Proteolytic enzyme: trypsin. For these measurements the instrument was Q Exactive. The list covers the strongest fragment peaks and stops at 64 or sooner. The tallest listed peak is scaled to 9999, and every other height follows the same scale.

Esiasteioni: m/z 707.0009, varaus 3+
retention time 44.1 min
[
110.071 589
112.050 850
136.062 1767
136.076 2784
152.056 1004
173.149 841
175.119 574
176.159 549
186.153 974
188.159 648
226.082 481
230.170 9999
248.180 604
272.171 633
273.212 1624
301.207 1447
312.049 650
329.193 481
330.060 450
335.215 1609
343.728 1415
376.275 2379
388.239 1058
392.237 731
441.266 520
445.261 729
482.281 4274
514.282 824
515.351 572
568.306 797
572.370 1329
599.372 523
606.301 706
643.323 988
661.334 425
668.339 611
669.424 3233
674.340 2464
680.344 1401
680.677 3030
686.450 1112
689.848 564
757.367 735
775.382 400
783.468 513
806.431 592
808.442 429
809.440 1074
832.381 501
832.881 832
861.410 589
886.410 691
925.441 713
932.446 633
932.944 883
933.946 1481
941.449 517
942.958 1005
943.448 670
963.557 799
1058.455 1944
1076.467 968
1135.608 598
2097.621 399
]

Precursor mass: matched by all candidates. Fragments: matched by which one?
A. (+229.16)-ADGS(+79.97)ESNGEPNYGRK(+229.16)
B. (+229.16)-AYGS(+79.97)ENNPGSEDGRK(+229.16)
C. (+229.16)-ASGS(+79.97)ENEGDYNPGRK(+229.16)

Option: C; peptide: (+229.16)-ASGS(+79.97)ENEGDYNPGRK(+229.16). The b and y ions that match come to 4 for A, 2 for B and 11 for C.

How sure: secure, 99%
Fragment assignments: 136.076 imm(Y), 230.170 tag ion, 273.212 a1, 301.207 b1, 335.215 y4-NH3²⁺, 343.728 y4²⁺, 376.275 y1, 388.239 b2, 392.237 y5-NH3²⁺, 445.261 b3, 482.281 y6²⁺, 514.282 b4-H3PO4, 515.351 y2-NH3, 568.306 y8²⁺, 572.370 y3-NH3, 643.323 b5-H3PO4, 669.424 y4-NH3, 674.340 parent-H3PO4³⁺, 686.450 y4, 689.848 y10²⁺, 757.367 b6-H3PO4, 783.468 y5-NH3, 886.410 b7-H3PO4, 963.557 y6, 1058.455 b9-H3PO4, 1135.608 y8